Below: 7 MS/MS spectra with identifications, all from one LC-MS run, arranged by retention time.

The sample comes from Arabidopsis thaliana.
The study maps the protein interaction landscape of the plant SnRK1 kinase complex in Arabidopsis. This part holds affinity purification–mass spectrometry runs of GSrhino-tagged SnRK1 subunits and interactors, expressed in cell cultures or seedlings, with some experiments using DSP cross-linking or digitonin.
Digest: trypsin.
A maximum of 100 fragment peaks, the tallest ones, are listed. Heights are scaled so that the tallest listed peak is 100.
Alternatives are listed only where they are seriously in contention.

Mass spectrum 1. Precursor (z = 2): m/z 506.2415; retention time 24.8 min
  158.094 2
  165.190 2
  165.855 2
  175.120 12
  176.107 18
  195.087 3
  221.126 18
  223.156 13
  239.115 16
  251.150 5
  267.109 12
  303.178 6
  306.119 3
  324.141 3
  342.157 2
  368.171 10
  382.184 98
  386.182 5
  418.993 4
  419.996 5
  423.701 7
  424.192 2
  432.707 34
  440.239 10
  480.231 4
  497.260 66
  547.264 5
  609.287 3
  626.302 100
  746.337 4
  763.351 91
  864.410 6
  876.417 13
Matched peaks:
* 175.120 = y_1 +R
* 303.178 = y_2 +Q
* 440.239 = y_3 +H
* 497.260 = y_4 +G
* 626.302 = y_5 +E
* 382.184 = y_6++ +H
* 864.410 = y_7 +T
* 432.707 = y_7++
* 386.182 = b_3 +FTH
* 158.094 = y_1-NH3
* 480.231 = y_4-NH3
* 746.337 = y_6-NH3
* 423.701 = y_7-H2O++
* 424.192 = y_7-NH3++
* 368.171 = b_3-H2O
* 221.126 = a_2
* 195.087 = int GH
* 239.115 = int TH
* 267.109 = int HE
Rank 1: FTHEGHQR
Assignment confidence: near certain, 99%
Could also be: none found
Molecular formula: C43H62N16O13 | Theoretical neutral mass: 1010.4682 Da | Bonds covered: 7 of 7

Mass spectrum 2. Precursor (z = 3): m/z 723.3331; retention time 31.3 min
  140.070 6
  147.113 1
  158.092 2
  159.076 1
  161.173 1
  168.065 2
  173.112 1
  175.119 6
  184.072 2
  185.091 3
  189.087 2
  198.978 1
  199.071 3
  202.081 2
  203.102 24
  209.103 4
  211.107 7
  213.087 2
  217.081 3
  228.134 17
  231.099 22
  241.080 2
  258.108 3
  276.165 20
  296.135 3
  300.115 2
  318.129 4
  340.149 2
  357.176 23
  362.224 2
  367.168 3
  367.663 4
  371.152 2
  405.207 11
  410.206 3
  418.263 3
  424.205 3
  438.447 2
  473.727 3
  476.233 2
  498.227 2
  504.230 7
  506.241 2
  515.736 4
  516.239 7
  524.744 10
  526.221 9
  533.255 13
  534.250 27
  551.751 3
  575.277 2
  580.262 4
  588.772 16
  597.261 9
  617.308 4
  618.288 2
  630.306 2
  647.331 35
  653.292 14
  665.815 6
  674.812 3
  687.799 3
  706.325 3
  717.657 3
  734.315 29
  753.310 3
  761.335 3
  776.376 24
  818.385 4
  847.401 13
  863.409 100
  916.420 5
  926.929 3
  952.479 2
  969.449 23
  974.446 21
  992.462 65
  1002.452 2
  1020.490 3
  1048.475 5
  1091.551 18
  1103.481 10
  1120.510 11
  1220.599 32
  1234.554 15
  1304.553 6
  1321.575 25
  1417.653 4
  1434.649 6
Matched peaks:
* 175.119 = y_1 +R
* 276.165 = y_2 +T
* 405.207 = y_3 +E
* 534.250 = y_4 +E
* 647.331 = y_5 +L
* 776.376 = y_6 +E
* 863.409 = y_7 +S
* 992.462 = y_8 +E
* 1120.510 = y_9 +Q
* 1234.554 = y_10 +N
* 1321.575 = y_11 +S
* 1434.649 = y_12 +I
* 969.449 = y_17++
* 231.099 = b_2 +TE
* 318.129 = b_3 +S
* 526.221 = b_5 +AH
* 597.261 = b_6 +A
* 734.315 = b_7 +H
* 367.663 = b_7++
* 847.401 = b_8 +I
* 424.205 = b_8++
* 1048.475 = b_10 +SN
* 524.744 = b_10++
* 588.772 = b_11++ +Q
* 653.292 = b_12++ +E
* 761.335 = b_14++ +SE
* 158.092 = y_1-NH3
* 516.239 = y_4-H2O
* 630.306 = y_5-NH3
* 974.446 = y_8-H2O
* 1103.481 = y_9-NH3
* 551.751 = y_9-H2O++
* 1304.553 = y_11-NH3
* 1417.653 = y_12-NH3
* 213.087 = b_2-H2O
* 300.115 = b_3-H2O
* 371.152 = b_4-H2O
* 916.420 = b_9-H2O
* 515.736 = b_10-H2O++
* 580.262 = b_11-NH3++
* 687.799 = b_13-H2O++
* 203.102 = a_2
* 498.227 = a_5
* 706.325 = a_7
* 1020.490 = a_10
* 717.657 = prec-NH3+++
* 159.076 = int SA
* 184.072 = int SN-H2O
* 189.087 = int ES-CO
* 199.071 = int ES-H2O
* 202.081 = int SN
* 209.103 = int AH
* 217.081 = int ES
* 258.108 = int QE
* 296.135 = int SAH
Rank 1: TESAHAHISNQESELEETR
Assignment confidence: near certain, 99%
Could also be: none found
Molecular formula: C87H138N28O37 | Theoretical neutral mass: 2166.9778 Da | Bonds covered: 16 of 18

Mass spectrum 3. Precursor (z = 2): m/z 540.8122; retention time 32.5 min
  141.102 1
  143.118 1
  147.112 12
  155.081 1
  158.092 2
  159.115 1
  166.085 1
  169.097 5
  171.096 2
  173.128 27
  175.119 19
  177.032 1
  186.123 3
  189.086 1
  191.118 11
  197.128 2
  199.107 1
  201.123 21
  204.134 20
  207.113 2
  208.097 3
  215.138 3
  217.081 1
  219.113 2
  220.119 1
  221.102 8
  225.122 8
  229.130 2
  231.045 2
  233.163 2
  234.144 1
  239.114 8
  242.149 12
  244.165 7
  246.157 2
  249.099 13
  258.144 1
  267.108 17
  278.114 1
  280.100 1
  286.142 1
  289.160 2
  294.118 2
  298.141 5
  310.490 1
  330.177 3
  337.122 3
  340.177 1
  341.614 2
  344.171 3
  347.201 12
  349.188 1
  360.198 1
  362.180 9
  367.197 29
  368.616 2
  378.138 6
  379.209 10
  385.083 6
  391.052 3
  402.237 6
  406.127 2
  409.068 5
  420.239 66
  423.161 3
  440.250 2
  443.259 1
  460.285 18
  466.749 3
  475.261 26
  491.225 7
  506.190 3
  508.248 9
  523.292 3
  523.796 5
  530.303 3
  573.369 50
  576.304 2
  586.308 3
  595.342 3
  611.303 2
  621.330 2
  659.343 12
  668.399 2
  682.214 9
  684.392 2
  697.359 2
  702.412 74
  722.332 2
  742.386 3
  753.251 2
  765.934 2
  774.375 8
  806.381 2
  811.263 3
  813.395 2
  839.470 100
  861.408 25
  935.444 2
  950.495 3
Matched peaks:
* 175.119 = y_1 +R
* 246.157 = y_2 +A
* 347.201 = y_3 +T
* 460.285 = y_4 +I
* 573.369 = y_5 +L
* 702.412 = y_6 +E
* 839.470 = y_7 +H
* 420.239 = y_7++
* 242.149 = b_2 +LQ
* 379.209 = b_3 +H
* 508.248 = b_4 +E
* 621.330 = b_5 +L
* 158.092 = y_1-NH3
* 229.130 = y_2-NH3
* 330.177 = y_3-NH3
* 443.259 = y_4-NH3
* 950.495 = y_8-NH3
* 475.261 = y_8-H2O++
* 225.122 = b_2-NH3
* 362.180 = b_3-NH3
* 491.225 = b_4-NH3
* 197.128 = int IT-H2O
* 215.138 = int IT
* 239.114 = int HE-CO
* 249.099 = int HE-H2O
* 267.108 = int HE
Rank 1: LQHELITAR
Assignment confidence: near certain, 99%
Could also be: none found
Molecular formula: C47H81N15O14 | Theoretical neutral mass: 1079.6087 Da | Bonds covered: 7 of 8
Likely co-fragmented peptide: AFSDEQINR [z=2] - b_2 219.113, y_2 289.160, y_4 530.303, y_5 659.343, y_6 774.375, y_7 861.408

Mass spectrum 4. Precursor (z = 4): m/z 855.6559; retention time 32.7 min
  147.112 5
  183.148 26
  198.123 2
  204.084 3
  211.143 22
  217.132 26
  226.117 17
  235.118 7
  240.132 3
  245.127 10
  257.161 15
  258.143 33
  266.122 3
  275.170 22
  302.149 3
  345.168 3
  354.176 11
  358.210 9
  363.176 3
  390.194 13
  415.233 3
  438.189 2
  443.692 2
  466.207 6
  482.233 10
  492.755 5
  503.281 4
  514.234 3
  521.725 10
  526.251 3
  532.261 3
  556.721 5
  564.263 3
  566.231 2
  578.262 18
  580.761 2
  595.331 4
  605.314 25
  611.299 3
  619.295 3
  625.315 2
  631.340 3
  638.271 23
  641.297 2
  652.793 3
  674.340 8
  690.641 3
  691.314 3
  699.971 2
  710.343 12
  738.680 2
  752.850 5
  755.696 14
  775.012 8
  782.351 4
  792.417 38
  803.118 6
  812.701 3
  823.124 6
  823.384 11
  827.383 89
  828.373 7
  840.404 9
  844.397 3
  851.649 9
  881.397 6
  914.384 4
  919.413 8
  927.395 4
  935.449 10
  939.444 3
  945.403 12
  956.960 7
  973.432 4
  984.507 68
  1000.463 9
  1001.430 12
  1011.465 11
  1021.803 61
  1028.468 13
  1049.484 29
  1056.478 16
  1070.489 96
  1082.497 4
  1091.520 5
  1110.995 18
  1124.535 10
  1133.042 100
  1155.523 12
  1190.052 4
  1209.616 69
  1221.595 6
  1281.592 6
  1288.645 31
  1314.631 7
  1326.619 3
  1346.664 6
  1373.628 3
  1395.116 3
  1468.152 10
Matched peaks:
* 147.112 = y_1 +K
* 275.170 = y_2 +Q
* 390.194 = y_3 +D
* 503.281 = y_4 +I
* 631.340 = y_5 +Q
* 984.507 = y_8 +PQQ
* 492.755 = y_8++
* 1209.616 = y_10 +PQ
* 605.314 = y_10++
* 1346.664 = y_11 +H
* 1133.042 = y_18++
* 755.696 = y_18+++
* 1070.489 = y_27+++
* 803.118 = y_27++++
* 827.383 = y_28++++ +P
* 211.143 = b_2 +LP
* 358.210 = b_3 +F
* 415.233 = b_4 +G
* 514.234 = b_10++
* 1155.523 = b_11 +Q
* 578.262 = b_11++
* 823.384 = b_15++
* 812.701 = b_21+++
* 257.161 = y_2-H2O
* 258.143 = y_2-NH3
* 1124.535 = y_18-NH3++
* 1091.520 = b_11-CH4SO
* 1028.468 = b_18-H2O++
* 183.148 = a_2
* 198.123 = int QP-CO
* 217.132 = int PF-CO
* 226.117 = int QP
* 235.118 = int PH
* 245.127 = int PF
* 266.122 = int HQ
* 302.149 = int PFG
* 354.176 = int QPQ
* 363.176 = int PHQ
* 438.189 = int YHH
* 482.233 = int QPQQ
* 619.295 = int PQQHQ
* 710.343 = int PQQQID
* 782.351 = int PQQHQY
Rank 1: LPFGGSM[+15.9949]SPHQPQQHQYHHPQPQQQIDQK
Assignment confidence: near certain, 99%
Could also be: none found
Molecular formula: C149H219N47O45S | Theoretical neutral mass: 3418.6014 Da | Bonds covered: 15 of 28

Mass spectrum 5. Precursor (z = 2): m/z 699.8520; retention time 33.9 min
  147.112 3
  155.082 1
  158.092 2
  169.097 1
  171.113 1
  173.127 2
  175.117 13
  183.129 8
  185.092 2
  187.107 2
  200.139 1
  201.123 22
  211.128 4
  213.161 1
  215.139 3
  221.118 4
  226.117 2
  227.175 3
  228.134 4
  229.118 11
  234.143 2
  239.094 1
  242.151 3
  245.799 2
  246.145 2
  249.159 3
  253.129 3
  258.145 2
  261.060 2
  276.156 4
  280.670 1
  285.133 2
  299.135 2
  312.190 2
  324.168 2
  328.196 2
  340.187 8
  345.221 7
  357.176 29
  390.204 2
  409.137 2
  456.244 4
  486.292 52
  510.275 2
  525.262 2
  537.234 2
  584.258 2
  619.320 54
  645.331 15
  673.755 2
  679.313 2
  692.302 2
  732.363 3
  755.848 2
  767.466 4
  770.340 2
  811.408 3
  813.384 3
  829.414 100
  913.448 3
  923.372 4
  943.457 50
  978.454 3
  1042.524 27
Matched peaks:
* 175.117 = y_1 +R
* 390.204 = y_3 +QS
* 645.331 = y_6 +PSA
* 732.363 = y_7 +S
* 829.414 = y_8 +P
* 943.457 = y_9 +N
* 1042.524 = y_10 +V
* 229.118 = b_2 +DL
* 357.176 = b_3 +Q
* 456.244 = b_4 +V
* 158.092 = y_1-NH3
* 811.408 = y_8-H2O
* 201.123 = a_2
* 185.092 = int PS
* 200.139 = int QV-CO
* 228.134 = int QV
* 242.151 = int LQ
* 299.135 = int NPS
Rank 1: DLQVNPSPSAQSR
Assignment confidence: near certain, 99%
Could also be: none found
Molecular formula: C57H95N19O22 | Theoretical neutral mass: 1397.6899 Da | Bonds covered: 8 of 12

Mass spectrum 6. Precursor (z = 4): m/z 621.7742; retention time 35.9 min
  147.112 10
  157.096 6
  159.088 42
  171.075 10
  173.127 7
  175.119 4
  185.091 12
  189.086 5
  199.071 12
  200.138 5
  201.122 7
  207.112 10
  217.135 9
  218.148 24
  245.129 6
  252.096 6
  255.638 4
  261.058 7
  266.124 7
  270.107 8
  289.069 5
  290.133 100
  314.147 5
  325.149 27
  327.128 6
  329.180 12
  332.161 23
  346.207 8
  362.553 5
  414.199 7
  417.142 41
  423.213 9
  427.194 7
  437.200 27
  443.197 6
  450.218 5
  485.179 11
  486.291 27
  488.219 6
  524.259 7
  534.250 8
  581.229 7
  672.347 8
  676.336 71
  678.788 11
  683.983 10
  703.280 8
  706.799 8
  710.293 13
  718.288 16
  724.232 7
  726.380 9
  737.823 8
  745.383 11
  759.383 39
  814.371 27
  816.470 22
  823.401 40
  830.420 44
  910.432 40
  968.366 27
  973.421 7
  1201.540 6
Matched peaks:
* 147.112 = y_1 +K
* 218.148 = y_2 +A
* 346.207 = y_3 +Q
* 676.336 = y_6 +GSW
* 823.401 = y_7 +F
* 910.432 = y_8 +S
* 524.259 = y_9++ +H
* 814.371 = y_14++
* 683.983 = y_17+++ +VWH
* 200.138 = y_2-H2O
* 201.122 = y_2-NH3
* 329.180 = y_3-NH3
* 199.071 = b_2-H2O
* 270.107 = b_3-H2O
* 417.142 = b_4-H2O
* 710.293 = b_12-H2O++
* 968.366 = b_17-NH3++
* 189.086 = a_2
* 423.213 = int VWH
* 159.088 = immonium W
Rank 1: ESAM[+15.9949]VWHHQEADHSFGSWQAK
Assignment confidence: very likely, 90%
Could also be: none found
Molecular formula: C109H150N32O34S | Theoretical neutral mass: 2483.0713 Da | Bonds covered: 9 of 20

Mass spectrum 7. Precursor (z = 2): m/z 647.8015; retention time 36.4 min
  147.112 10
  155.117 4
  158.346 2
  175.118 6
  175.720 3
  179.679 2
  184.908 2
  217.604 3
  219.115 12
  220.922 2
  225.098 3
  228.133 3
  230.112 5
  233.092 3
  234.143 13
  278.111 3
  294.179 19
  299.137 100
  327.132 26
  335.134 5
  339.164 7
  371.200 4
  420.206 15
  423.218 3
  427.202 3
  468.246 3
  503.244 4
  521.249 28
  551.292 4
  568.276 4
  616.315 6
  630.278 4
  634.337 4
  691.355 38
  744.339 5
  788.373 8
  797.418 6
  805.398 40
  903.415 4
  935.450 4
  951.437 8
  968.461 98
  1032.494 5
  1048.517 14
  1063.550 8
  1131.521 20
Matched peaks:
* 147.112 = y_1 +K
* 234.143 = y_2 +S
* 420.206 = y_4 +GE
* 521.249 = y_5 +T
* 634.337 = y_6 +L
* 691.355 = y_7 +G
* 805.398 = y_8 +N
* 968.461 = y_9 +Y
* 1131.521 = y_10 +Y
* 327.132 = b_2 +YY
* 503.244 = y_5-H2O
* 788.373 = y_8-NH3
* 951.437 = y_9-NH3
* 299.137 = a_2
* 278.111 = int YN
* 335.134 = int YNG
Rank 1: YYYNGLTGESK
Assignment confidence: near certain, 99%
Could also be: none found
Molecular formula: C59H83N13O20 | Theoretical neutral mass: 1293.5877 Da | Bonds covered: 9 of 10